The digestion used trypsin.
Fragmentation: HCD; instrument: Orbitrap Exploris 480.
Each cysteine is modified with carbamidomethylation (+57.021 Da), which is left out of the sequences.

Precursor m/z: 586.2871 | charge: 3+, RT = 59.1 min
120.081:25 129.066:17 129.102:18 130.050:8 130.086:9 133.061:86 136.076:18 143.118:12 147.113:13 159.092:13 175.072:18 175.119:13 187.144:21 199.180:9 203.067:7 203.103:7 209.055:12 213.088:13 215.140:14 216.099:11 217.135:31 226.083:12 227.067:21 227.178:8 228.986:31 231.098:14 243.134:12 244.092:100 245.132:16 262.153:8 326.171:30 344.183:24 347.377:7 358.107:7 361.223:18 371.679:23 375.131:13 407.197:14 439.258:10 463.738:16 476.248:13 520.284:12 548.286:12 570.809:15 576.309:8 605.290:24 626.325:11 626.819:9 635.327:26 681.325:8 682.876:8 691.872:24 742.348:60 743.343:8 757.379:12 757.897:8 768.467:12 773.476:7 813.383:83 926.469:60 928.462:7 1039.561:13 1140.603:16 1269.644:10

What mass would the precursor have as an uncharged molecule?
1755.839 Da, the result of (m/z minus 1.00728) times 3.

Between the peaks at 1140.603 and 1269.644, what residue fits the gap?
With a residue mass of 129.043, glutamate (E) matches the gap of 129.041.

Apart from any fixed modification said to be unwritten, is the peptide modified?
None.

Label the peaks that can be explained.
175.12 (y1), 187.14 (TI-CO internal), 199.18 (IL-CO internal), 203.10 (ET-CO internal), 213.09 (ET-H2O internal), 215.14 (TI internal), 216.10 (a2), 217.14 (ML-CO internal), 226.08 (b2-H2O), 227.07 (b2-NH3), 227.18 (IL internal), 231.10 (ET internal), 243.13 (LE internal), 244.09 (b2), 245.13 (ML internal), 262.15 (y2), 326.17 (LET-H2O internal), 344.18 (LET internal), 358.11 (b3-NH3), 361.22 (y3), 371.68 (y6++), 375.13 (b3), 407.20 (y7++), 463.74 (y8++), 476.25 (y4), 520.28 (y9++), 570.81 (y10++), 605.29 (y5), 626.33 (y11-H2O++), 626.82 (y11-NH3++), 635.33 (y11++), 691.87 (y12++), 742.35 (y6), 757.38 (y13++), 813.38 (y7), 926.47 (y8), 1039.56 (y9), 1140.60 (y10), 1269.64 (y11)

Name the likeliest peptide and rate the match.
DQMLETILAHEDVSR
Probability: 0.99
Also possible: none

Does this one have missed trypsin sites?
None present.

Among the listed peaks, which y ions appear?
y1, y2, y3, y4, y5, y6, y7, y8, y9, y10, y11, y12 and y13.

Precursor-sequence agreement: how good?
The calculated value is m/z 586.2893, and the resulting error is -3.8 ppm.

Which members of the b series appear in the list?
b2 and b3.